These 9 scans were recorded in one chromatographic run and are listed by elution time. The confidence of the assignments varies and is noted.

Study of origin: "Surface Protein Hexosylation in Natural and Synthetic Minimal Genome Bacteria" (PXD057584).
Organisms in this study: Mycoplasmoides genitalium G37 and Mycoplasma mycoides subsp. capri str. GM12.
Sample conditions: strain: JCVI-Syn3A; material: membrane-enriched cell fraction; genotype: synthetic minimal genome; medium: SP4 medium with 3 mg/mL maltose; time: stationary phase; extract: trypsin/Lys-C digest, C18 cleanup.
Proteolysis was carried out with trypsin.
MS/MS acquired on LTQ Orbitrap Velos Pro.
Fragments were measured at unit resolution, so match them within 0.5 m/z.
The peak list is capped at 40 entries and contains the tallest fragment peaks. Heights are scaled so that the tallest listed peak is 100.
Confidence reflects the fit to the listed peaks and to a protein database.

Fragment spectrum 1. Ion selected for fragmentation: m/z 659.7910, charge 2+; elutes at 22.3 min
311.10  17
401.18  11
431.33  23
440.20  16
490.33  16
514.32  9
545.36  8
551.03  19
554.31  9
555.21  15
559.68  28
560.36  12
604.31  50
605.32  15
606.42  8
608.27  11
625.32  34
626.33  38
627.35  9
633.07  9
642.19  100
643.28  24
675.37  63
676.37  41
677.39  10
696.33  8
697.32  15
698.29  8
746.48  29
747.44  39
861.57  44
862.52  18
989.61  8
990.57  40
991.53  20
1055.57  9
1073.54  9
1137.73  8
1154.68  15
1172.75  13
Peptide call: EAQENAAN(deam)DEVK - 90%
Mass error: -0.8 ppm; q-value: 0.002; Protein match: Chaperone protein DnaK (dnaK, Q6MT06)
Interpreted peaks:
- b3-H2O+, 311.10
- y8++, 431.33
- b4-H2O+, 440.20
- y4+, 490.33
- b5-H2O+, 554.31
- b5-NH3+, 555.21
- y5+, 605.32
- y5+ isotope, 606.42
- b6-H2O+, 625.32
- b6-NH3+, 626.33
- b6-NH3+ isotope, 627.35
- y6+, 676.37
- y6+ isotope, 677.39
- b7-H2O+, 696.33
- b7-NH3+, 697.32
- b7-NH3+ isotope, 698.29
- y7+, 747.44
- y8+, 861.57
- y8+ isotope, 862.52
- y9+, 990.57
- y9+ isotope, 991.53
- b10+, 1073.54

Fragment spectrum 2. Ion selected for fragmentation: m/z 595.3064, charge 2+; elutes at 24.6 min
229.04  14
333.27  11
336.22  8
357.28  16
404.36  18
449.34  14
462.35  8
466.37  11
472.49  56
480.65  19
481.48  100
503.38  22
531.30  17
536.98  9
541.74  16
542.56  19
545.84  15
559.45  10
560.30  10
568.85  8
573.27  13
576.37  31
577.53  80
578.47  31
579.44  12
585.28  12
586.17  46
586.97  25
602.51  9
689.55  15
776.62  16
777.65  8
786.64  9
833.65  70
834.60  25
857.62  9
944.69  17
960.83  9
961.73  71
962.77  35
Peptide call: VEQGSSVVAGQ(deam)K - 98%
Mass error: -0.3 ppm; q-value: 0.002; Protein match: DNA-directed RNA polymerase subunit beta' (rpoC, Q6MRX5)
Interpreted peaks:
- b2+, 229.04
- y3+, 333.27
- b3+, 357.28
- y4+, 404.36
- y10++, 481.48
- y5+, 503.38
- y11++, 545.84
- prec-H2O++, 586.17
- y6+, 602.51
- y7+, 689.55
- y8+, 776.62
- y8+ isotope, 777.65
- b8+, 786.64
- y9+, 833.65
- y9+ isotope, 834.60
- b9+, 857.62
- y10-NH3+, 944.69
- y10+, 961.73
- y10+ isotope, 962.77

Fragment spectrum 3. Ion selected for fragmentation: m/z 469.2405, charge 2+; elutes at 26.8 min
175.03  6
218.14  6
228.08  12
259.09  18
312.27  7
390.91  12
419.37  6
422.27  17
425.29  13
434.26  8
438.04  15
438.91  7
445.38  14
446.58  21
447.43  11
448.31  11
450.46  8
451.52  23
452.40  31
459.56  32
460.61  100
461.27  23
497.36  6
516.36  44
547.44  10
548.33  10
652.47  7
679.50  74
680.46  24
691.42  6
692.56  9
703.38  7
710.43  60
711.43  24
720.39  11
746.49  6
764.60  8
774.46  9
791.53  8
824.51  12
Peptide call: (cam)-SNYANIAK - 60%
Interpreted peaks:
- y2+, 218.14
- b2+, 259.09
- b3+, 422.27
- y4+, 445.38
- prec-H2O++, 460.61
- y5+, 516.36
- y6+, 679.50
- y6+ isotope, 680.46
- b6-NH3+, 703.38
- b6+, 720.39
- b7-NH3+, 774.46
- b7+, 791.53

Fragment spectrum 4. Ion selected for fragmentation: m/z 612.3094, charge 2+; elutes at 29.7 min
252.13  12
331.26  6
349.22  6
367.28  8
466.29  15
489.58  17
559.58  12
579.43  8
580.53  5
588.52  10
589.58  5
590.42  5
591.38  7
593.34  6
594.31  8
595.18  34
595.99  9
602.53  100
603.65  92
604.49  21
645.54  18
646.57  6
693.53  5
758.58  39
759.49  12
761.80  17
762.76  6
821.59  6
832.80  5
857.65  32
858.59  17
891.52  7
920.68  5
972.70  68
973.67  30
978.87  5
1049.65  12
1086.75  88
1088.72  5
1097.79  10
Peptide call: HNDVLNQVER - 99%
Mass error: -1.0 ppm; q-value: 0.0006; Protein match: Transketolase (tkt, A0AAE2EHI4); Termini: one end was not made by the enzyme
Interpreted peaks:
- b2+, 252.13
- b3-H2O+, 349.22
- b3+, 367.28
- b4+, 466.29
- b5+, 579.43
- y5+, 645.54
- y5+ isotope, 646.57
- b6+, 693.53
- y6+, 758.58
- y6+ isotope, 759.49
- b7+, 821.59
- y7+, 857.65
- y7+ isotope, 858.59
- b8+, 920.68
- y8+, 972.70
- y8+ isotope, 973.67
- b9+, 1049.65
- y9+, 1086.75

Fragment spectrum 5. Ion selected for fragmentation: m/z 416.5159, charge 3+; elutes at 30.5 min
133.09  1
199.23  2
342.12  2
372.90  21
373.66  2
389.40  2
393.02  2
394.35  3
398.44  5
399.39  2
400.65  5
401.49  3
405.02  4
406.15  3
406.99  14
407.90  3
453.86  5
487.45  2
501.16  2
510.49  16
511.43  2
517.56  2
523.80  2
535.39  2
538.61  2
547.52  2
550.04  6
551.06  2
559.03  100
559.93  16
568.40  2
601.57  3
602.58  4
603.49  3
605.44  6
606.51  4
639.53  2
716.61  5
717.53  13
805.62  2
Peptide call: no confident match

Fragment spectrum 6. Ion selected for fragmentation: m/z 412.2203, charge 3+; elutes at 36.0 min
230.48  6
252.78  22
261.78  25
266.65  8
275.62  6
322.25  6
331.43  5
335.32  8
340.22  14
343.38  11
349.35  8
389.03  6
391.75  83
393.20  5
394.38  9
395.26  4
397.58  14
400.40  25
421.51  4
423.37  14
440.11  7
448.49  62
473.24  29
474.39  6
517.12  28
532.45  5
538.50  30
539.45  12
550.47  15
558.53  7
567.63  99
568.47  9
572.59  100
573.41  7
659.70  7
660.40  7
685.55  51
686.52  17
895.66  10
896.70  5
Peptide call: TTHPIFDYIK - 99%
Mass error: -0.2 ppm; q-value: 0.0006; Protein match: CTP synthase (pyrG, Q6MUA3); Termini: one end was not made by the enzyme
Interpreted peaks:
- b3-H2O+, 322.25
- b3+, 340.22
- y5++, 343.38
- b6++, 349.35
- y3+, 423.37
- y7++, 448.49
- y8++, 517.12
- b5-H2O+, 532.45
- y4+, 538.50
- y4+ isotope, 539.45
- b5+, 550.47
- y9-H2O++, 558.53
- y9++, 567.63
- y5+, 685.55
- y5+ isotope, 686.52
- y7+, 895.66
- y7+ isotope, 896.70

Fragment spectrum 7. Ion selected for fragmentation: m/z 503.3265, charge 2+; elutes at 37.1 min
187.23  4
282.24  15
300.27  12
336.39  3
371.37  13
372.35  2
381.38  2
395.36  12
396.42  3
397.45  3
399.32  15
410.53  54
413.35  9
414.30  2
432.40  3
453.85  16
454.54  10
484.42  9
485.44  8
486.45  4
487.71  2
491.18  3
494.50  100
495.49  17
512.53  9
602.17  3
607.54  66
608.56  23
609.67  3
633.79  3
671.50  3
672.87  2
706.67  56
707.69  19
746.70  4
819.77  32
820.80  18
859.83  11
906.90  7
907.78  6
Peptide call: VSLVLPHLK - 99%
Mass error: +0.2 ppm; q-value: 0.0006; Protein match: Glyceraldehyde-3-phosphate dehydrogenase (gap, A0AAE2EJ88); Termini: one end was not made by the enzyme
Interpreted peaks:
- b2+, 187.23
- b3-H2O+, 282.24
- b3+, 300.27
- a4+, 371.37
- b4-H2O+, 381.38
- y3+, 397.45
- b4+, 399.32
- y7++, 410.53
- y8++, 453.85
- b5+, 512.53
- y5+, 607.54
- y5+ isotope, 608.56
- y6+, 706.67
- y6+ isotope, 707.69
- b7+, 746.70
- y7+, 819.77
- y7+ isotope, 820.80
- b8+, 859.83
- y8+, 906.90

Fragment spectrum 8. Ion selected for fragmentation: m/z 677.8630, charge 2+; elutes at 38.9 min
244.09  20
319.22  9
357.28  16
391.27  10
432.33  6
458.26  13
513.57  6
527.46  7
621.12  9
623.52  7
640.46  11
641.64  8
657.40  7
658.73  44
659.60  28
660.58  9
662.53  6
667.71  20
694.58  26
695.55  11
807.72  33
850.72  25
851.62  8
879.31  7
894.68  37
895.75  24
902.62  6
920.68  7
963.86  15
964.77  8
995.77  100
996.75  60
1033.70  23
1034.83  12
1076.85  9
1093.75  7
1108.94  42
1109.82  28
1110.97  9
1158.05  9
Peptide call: DQITSLDFITAK with an M+3 precursor - 99%
Protein match: UvrABC system protein C (uvrC, Q6MTU8)
Interpreted peaks:
- b2+, 244.09
- y3+, 319.22
- b3+, 357.28
- y4+, 432.33
- b4+, 458.26
- b5-H2O+, 527.46
- b6-H2O+, 640.46
- b6+, 658.73
- prec-H2O++, 667.71
- y6+, 694.58
- y6+ isotope, 695.55
- y7+, 807.72
- y8+, 894.68
- y8+ isotope, 895.75
- b8-H2O+, 902.62
- b8+, 920.68
- y9+, 995.77
- y9+ isotope, 996.75
- b9+, 1033.70
- b9+ isotope, 1034.83
- y10+, 1108.94
- y10+ isotope, 1109.82

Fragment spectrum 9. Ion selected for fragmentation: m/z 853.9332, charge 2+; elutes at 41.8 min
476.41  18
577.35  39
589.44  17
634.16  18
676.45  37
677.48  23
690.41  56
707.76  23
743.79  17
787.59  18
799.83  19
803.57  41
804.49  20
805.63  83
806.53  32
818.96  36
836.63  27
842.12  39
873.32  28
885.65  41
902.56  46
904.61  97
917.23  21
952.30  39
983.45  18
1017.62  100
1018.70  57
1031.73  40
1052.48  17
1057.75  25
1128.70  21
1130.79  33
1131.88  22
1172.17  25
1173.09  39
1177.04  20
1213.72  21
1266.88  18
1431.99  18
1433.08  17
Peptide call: (cam)-FADGEILVESIDSVR - 70%
Interpreted peaks:
- y4+, 476.41
- b5+, 577.35
- y5+, 589.44
- y6+, 676.45
- b6+, 690.41
- y7-H2O+, 787.59
- b7+, 803.57
- b7+ isotope, 804.49
- y7+, 805.63
- y7+ isotope, 806.53
- b8+, 902.56
- y8+, 904.61
- y9+, 1017.62
- y9+ isotope, 1018.70
- b9+, 1031.73
- y10+, 1130.79
- y10+ isotope, 1131.88
- b11-H2O+, 1213.72
- y13+, 1431.99
- y13+ isotope, 1433.08